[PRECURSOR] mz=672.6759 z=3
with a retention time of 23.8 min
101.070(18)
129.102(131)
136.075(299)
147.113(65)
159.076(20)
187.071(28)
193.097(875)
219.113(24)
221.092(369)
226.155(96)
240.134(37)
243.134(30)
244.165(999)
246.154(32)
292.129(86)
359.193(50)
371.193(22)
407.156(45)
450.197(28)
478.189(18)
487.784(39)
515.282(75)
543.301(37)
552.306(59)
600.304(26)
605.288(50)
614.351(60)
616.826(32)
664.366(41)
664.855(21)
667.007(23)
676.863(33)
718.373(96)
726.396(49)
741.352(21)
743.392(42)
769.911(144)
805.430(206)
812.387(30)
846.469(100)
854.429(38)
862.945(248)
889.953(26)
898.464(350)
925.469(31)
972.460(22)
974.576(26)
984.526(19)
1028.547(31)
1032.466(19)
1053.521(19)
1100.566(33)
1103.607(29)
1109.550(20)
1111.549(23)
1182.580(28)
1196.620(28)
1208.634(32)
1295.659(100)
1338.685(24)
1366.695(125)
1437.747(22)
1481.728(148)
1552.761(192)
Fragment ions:
  147.113 y1
  244.165 y2
  359.193 y3
  515.282 y5
  614.351 y6
  743.392 y7
  984.526 y9
  1196.620 y11
  676.863 y12²⁺
  726.396 y13²⁺
  769.911 y14²⁺
  805.430 y15²⁺
  862.945 y16²⁺
  898.464 y17²⁺
  221.092 b2
  292.129 b3
  407.156 b4
  478.189 b5
  1032.466 b10
  129.102 y1-H2O
  226.155 y2-H2O
  854.429 y8-NH3
  889.953 y17-NH3²⁺
  193.097 a2
  450.197 a5
  159.076 int(AS)
  187.071 int(AD)
  371.193 int(IQE)
  101.070 imm Q
  136.075 imm Y
Candidate: GYADASVRPDIQEVGVDPK
Confidence in the match: confident
Other candidates: none in contention
Mods: none; Molecular formula: C87H138N24O31; Precursor error: +4.9 ppm; Explained intensity: 74%; Backbone bonds with an ion: 14 of 18; Taxon: Akkermansia muciniphila

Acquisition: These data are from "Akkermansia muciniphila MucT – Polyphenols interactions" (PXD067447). Organism: Akkermansia muciniphila ATCC BAA-835. Conditions of this sample: strain: MucT (ATCC BAA-835); material: cells; medium: basal medium; treatment: vehicle control; time: 21 h. Proteins were cut into peptides with trypsin. Acquisition: HCD on Orbitrap Exploris 480.